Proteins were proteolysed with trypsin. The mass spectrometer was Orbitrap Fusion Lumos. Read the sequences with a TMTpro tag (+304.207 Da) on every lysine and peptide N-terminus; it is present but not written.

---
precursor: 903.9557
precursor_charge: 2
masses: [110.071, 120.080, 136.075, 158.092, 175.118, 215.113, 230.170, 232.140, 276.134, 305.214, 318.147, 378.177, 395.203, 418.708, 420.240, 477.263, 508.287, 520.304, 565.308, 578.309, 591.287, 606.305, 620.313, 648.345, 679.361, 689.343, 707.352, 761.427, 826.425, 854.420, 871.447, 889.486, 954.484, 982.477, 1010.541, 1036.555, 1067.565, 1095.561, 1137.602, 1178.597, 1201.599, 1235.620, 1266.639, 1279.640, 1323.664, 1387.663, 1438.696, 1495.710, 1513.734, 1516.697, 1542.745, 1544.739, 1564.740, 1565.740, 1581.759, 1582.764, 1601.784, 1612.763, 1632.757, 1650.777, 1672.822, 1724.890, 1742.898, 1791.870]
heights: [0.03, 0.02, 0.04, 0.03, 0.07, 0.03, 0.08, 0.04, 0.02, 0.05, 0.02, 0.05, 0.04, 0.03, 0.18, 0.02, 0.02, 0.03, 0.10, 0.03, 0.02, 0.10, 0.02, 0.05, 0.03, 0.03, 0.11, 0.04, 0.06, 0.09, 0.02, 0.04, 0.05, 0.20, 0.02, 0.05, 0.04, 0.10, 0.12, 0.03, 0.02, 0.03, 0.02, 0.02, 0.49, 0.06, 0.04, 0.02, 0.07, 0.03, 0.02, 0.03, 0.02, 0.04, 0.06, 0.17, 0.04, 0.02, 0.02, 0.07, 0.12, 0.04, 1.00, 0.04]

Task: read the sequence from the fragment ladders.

Precursor m/z 903.9557, charge 2+, neutral mass 1805.897 Da.

y series read C-terminus first; origin at water plus a proton (19.018):
y1 175.118: +156.100 = R
y2 232.140: +57.022 = G
y3 395.203: +163.063 = Y
y4 508.287: +113.084 = L/I
y5 565.308: +57.021 = G
y(n) 1201.599: +636.291 = an unread stretch
y(n) 1387.663: +186.064 = a gap, perhaps W, or A + D, or E + G
MH+ exceeds the last y ion by 419.24, corresponding to D with the terminal +304.21

b series from the N-terminal end, starting value H+ (1.007):
b1 420.240: +419.233 = D with the terminal +304.21
b2 477.263: +57.023 = G
b3 606.305: +129.042 = E
b4 707.352: +101.047 = T
b5 854.420: +147.068 = F
b6 982.477: +128.057 = Q
b7 1095.561: +113.084 = L/I

Across the two ladders, b 1095.561 to the complement of y 565.308: 147.04 = M(+15.99)

Peptide matched to the spectrum: DGETFQLM[+15.9949]GLYGR, computed mass 1805.894 Da. The masses do not tell L from I, so that choice is not read from the ladders.

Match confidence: secure
Explained peaks:
mz,ion
120.08,immonium F
136.08,immonium Y
158.09,y1-NH3
175.12,y1
215.11,y2-NH3
232.14,y2
305.21,tag ion
318.15,int(LM[+15.9949]G)
378.18,y3-NH3
395.20,y3
420.24,b1
477.26,b2
508.29,y4
565.31,y5
578.31,a3
606.31,b3
648.35,y6-CH4SO
679.36,a4
689.34,b4-H2O
707.35,b4
761.43,y7-CH4SO
826.43,a5
854.42,b5
889.49,y8-CH4SO
954.48,a6
982.48,b6
1036.56,y9-CH4SO
1067.57,a7
1095.56,b7
1137.60,y10-CH4SO
1178.60,b8-CH4SO
1201.60,y10
1235.62,b9-CH4SO
1266.64,y11-CH4SO
1323.66,y12-CH4SO
1387.66,y12